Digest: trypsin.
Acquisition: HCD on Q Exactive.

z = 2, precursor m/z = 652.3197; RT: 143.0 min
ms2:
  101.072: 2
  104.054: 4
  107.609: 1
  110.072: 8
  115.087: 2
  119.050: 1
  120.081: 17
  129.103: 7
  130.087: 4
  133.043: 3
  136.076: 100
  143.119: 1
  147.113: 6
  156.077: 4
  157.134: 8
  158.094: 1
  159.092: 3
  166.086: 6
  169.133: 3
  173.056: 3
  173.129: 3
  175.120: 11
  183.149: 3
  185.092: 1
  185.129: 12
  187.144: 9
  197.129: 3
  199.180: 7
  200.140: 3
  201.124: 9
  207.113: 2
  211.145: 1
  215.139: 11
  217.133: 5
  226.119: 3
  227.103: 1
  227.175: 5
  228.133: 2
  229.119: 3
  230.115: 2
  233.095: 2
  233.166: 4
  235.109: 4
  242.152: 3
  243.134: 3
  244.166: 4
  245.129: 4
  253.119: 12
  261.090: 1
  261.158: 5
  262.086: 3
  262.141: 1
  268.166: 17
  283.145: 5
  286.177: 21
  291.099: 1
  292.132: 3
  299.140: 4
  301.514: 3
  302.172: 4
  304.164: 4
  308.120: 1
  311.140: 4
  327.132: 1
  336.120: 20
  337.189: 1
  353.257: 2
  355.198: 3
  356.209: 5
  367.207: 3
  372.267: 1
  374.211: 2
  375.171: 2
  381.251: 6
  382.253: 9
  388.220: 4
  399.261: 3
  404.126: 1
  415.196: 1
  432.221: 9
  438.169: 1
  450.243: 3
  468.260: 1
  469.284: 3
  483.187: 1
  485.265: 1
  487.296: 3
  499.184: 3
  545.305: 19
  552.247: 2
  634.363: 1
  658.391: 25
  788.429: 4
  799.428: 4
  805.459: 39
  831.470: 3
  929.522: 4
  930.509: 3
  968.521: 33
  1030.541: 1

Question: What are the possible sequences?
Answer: DGYYFLLQER, secure

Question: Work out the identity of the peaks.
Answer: 101.072: imm. Q, 120.081: imm. F, 136.076: imm. Y, 158.094: y_1-NH3+, 173.056: b_2+, 175.120: y_1+, 199.180: int(LL-CO), 227.175: int(LL), 233.166: int(FL-CO), 242.152: int(LQ), 261.158: int(FL), 283.145: int(YF-CO), 299.140: int(YY-CO), 304.164: y_2+, 311.140: int(YF), 327.132: int(YY), 336.120: b_3+, 415.196: y_3-NH3+, 432.221: y_3+, 499.184: b_4+, 545.305: y_4+, 658.391: y_5+, 788.429: y_6-NH3+, 805.459: y_6+, 968.521: y_7+

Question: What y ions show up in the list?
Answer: y1, y2, y3, y4, y5, y6 and y7.

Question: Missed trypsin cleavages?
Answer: There are none.